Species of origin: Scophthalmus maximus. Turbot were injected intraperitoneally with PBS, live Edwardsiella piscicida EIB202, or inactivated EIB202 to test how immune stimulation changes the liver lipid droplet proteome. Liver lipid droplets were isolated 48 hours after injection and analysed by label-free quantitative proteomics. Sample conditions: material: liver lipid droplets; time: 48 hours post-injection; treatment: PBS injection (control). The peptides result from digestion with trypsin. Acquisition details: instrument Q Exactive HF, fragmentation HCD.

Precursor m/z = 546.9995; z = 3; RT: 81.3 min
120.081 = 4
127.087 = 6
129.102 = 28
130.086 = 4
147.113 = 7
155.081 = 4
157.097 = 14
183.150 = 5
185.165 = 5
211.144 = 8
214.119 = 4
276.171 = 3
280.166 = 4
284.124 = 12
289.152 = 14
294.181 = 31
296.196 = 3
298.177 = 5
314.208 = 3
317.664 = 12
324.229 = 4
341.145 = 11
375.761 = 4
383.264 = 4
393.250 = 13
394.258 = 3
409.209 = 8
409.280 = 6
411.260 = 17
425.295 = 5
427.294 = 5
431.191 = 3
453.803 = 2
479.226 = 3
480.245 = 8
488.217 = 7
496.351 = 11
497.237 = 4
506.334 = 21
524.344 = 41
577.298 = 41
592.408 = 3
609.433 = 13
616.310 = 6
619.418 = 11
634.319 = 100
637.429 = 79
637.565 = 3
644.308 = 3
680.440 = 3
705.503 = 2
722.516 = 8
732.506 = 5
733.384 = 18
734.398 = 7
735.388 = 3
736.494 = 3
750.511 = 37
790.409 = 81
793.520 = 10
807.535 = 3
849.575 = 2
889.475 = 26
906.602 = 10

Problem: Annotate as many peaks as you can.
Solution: [(147.113, "y1"), (294.181, "y2"), (409.209, "y3"), (480.245, "y4"), (577.298, "y5"), (289.152, "y5 2+"), (634.319, "y6"), (317.664, "y6 2+"), (733.384, "y7"), (790.409, "y8"), (889.475, "y9"), (211.144, "b2"), (324.229, "b3"), (411.260, "b4"), (524.344, "b5"), (637.429, "b6"), (750.511, "b7"), (849.575, "b8"), (906.602, "b9"), (129.102, "y1-H2O"), (130.086, "y1-NH3"), (276.171, "y2-H2O"), (616.310, "y6-H2O"), (393.250, "b4-H2O"), (506.334, "b5-H2O"), (619.418, "b6-H2O"), (732.506, "b7-H2O"), (183.150, "a2"), (383.264, "a4"), (496.351, "a5"), (609.433, "a6"), (722.516, "a7"), (127.087, "int. GP-CO"), (155.081, "int. GP"), (157.097, "int. VG"), (214.119, "int. GVG"), (280.166, "int. PLS-H2O"), (284.124, "int. PAD"), (296.196, "int. LSI-H2O"), (298.177, "int. PLS"), (314.208, "int. LSI"), (341.145, "int. GPAD"), (427.294, "int. LSII"), (431.191, "int. PADF"), (120.081, "imm F")]

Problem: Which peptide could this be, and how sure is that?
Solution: LPLSIIIVGVGPADFK
Certainty: high, 99%
Lower-ranked matches: none

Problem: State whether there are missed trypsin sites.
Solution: Missed sites: 0.